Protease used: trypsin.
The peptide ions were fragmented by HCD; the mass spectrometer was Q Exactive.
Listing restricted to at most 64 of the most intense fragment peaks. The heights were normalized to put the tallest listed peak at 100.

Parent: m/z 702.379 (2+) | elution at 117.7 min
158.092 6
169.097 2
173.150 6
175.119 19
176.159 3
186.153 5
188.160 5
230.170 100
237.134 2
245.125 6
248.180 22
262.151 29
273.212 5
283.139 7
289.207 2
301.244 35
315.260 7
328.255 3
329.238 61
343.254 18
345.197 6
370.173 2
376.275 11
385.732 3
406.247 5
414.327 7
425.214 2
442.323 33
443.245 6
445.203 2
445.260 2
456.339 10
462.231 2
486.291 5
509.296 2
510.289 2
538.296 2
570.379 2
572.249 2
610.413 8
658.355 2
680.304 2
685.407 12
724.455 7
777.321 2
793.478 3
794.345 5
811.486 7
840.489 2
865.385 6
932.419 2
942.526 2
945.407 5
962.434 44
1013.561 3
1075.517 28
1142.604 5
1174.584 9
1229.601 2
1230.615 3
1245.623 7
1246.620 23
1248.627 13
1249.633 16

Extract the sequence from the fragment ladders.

Charge 2+ and m/z 702.379 put the neutral mass of the precursor at 1402.743 Da.

y ions, from the C-terminus, starting at water plus a proton (19.018):
y1 175.119: +156.101 = R
y2 262.151: +87.032 = S
y4 462.231: +200.080 = possibly A + E (order not shown)
y6 680.304: +218.073 = possibly A + M(+15.99), or M + S (order not shown)
y7 794.345: +114.041 = N
y8 865.385: +71.040 = A
y9 962.434: +97.049 = P
y10 1075.517: +113.083 = L/I
How far from the last y ion to MH+? 328.23 = V with the terminal +229.16

The b series goes from the N-terminus, and its starting value is a proton (1.007):
b1 329.238: +328.231 = V with the terminal +229.16
b2 442.323: +113.085 = L/I
b4 610.413: +168.090 = possibly A + P (order not shown)
b5 724.455: +114.042 = N
b6 811.486: +87.031 = S
b7 942.526: +131.040 = M
b8 1013.561: +71.035 = A
b9 1142.604: +129.043 = E
Remaining mass between the last b ion and MH+ - H2O: 243.14 = possibly R + S (order not shown)

Assigned peptide [TMT6plex]-VLPANSMAESR, theoretical mass 1402.744 Da. The ladders do not distinguish L from I.

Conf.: 99%
Fragment ions: 175.119: y1, 262.151: y2, 462.231: y4, 680.304: y6, 794.345: y7, 865.385: y8, 962.434: y9, 1075.517: y10, 329.238: b1, 442.323: b2, 610.413: b4, 724.455: b5, 811.486: b6, 942.526: b7, 1013.561: b8, 1142.604: b9, 158.092: y1-NH3, 245.125: y2-NH3, 445.203: y4-NH3, 777.321: y7-NH3, 945.407: y9-NH3, 793.478: b6-H2O, 301.244: a1, 414.327: a2, 169.097: int. PA, 283.139: int. PAN, 370.173: int. PANS, 572.249: int. PANSMA, 230.170: whole tag